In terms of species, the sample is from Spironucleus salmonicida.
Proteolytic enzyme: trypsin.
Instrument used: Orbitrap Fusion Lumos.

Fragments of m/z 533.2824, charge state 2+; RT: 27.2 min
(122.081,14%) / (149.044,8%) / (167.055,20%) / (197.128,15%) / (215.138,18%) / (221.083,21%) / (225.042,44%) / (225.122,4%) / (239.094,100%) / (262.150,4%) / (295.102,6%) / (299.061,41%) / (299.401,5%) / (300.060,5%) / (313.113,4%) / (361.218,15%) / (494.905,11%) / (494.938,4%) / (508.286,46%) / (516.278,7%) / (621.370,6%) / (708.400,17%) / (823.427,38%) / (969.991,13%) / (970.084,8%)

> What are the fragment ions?
262.150 → y2
361.218 → y3
508.286 → y4
621.370 → y5
708.400 → y6
823.427 → y7
225.122 → b2-H2O
215.138 → a2

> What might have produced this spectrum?
EIDSLFVSR (confident, 99%)

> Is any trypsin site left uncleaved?
None.